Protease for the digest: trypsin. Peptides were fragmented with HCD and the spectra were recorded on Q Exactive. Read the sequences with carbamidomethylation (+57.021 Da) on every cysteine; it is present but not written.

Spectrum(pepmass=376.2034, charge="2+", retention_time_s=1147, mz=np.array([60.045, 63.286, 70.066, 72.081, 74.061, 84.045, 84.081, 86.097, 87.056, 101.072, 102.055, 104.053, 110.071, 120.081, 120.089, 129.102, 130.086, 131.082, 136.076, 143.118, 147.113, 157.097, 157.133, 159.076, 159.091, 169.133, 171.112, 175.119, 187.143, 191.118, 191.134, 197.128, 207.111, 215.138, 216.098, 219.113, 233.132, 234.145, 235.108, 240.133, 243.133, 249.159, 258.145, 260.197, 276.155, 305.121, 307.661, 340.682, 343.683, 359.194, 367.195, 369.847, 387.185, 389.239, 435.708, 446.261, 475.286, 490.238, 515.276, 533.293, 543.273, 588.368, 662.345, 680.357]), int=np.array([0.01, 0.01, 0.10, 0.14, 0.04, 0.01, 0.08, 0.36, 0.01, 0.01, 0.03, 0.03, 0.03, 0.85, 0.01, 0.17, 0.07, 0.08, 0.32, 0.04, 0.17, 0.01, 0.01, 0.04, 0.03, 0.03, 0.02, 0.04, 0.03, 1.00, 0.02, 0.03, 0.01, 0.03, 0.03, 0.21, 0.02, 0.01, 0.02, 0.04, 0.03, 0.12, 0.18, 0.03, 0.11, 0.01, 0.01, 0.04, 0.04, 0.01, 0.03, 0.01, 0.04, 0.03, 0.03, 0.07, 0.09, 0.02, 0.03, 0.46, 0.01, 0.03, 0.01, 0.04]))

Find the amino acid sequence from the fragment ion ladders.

The precursor has m/z 376.2034 and charge 2+, which gives a neutral mass of 750.392 Da.

Start at 19.018 (water plus a proton) and follow the y series from the C-terminus:
y1 147.113: +128.095 = K
y2 276.155: +129.042 = E
y3 389.239: +113.084 = L/I
y4 446.261: +57.022 = G
y5 533.293: +87.032 = S
y6 680.357: +147.064 = F
Subtracting the last y ion from MH+: 71.04 = A

The matched peptide reads AFSGLEK and has a calculated mass of 750.391 Da. The masses do not tell L from I, so that choice is not read from the ladders.

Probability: 99%
Fragment ions: imm S at 60.045 | imm E-H2O at 84.045 | imm K-NH3 at 84.081 | imm L/I at 86.097 | imm E at 102.055 | imm F at 120.081 | y1-H2O at 129.102 | y1-NH3 at 130.086 | GL-CO internal at 143.118 | y1 at 147.113 | GL internal at 171.112 | a2 at 191.118 | FS-CO internal at 207.111 | LE-CO internal at 215.138 | b2 at 219.113 | FS internal at 235.108 | LE internal at 243.133 | y2-H2O at 258.145 | y2 at 276.155 | y6^2 at 340.682 | parent-H2O^2 at 367.195 | SGLE internal at 387.185 | y3 at 389.239 | y4 at 446.261 | y5 at 533.293 | y6-H2O at 662.345 | y6 at 680.357